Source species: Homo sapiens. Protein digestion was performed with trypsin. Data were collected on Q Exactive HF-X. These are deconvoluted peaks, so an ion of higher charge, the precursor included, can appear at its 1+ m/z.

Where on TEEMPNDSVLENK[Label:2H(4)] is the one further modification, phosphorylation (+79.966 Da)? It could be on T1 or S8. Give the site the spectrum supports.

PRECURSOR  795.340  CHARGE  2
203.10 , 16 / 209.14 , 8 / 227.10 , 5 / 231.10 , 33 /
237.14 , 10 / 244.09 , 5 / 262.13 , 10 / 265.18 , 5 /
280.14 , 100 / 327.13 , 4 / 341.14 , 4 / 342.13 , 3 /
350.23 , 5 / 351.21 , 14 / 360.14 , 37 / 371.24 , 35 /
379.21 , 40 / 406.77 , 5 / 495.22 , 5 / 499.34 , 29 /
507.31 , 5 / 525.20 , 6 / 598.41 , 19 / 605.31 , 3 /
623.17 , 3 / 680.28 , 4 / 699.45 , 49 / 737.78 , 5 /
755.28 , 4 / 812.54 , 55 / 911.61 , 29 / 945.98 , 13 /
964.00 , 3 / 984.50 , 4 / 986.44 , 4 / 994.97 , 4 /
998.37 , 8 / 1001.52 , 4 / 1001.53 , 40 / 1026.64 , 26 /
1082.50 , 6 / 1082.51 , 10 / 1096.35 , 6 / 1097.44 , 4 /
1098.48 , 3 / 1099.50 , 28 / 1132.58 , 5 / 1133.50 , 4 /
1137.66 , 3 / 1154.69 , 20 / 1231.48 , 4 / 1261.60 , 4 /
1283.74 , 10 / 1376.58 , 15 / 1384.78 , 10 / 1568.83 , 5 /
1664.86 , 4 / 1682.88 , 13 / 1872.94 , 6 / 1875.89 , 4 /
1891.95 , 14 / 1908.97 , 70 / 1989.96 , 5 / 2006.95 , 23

A fit to b2 at 231.10, b3 at 360.14 and y9 at 1099.50 is obtained with S8 and not with T1. The answer is S8, corresponding to TEEMPNDS[Phospho]VLENK[Label:2H(4)].

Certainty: 99%
Matched peaks:
360.14: b3
231.10: b2
1099.50: y9
203.10: a2
507.31: y4
265.18: y2
1001.52: y9-H3PO4
1261.60: y11-H3PO4
1098.48: b10-H3PO4
342.13: b3-H2O